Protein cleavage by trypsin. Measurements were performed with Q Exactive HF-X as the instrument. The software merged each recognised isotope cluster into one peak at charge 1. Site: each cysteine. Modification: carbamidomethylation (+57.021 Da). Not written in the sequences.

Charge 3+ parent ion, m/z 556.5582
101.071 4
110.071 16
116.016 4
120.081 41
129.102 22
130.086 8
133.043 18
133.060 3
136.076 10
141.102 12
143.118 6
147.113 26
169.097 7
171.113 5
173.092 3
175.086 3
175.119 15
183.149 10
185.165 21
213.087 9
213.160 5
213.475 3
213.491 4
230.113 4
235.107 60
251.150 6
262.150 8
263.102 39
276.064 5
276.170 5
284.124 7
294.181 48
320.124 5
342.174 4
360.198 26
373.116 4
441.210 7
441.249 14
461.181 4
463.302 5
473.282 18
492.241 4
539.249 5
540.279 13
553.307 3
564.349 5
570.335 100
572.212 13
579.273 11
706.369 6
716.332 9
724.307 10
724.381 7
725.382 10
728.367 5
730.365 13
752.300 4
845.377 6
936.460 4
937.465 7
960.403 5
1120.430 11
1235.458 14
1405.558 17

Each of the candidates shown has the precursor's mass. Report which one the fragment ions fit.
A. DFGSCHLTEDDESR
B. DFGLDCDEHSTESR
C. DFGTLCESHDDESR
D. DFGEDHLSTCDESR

B, peptide DFGLDCDEHSTESR. b and y ions matched to peaks: 5 for A, 12 for B, 5 for C and 5 for D.

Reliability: secure, 99%
Ion assignments:
175.119: y1
262.150: y2
492.241: y4
579.273: y5
716.332: y6
845.377: y7
960.403: y8
1120.430: y9
1235.458: y10
1405.558: y12
263.102: b2
320.124: b3
235.107: a2
110.071: immonium H
120.081: immonium F
133.043: immonium C(cam)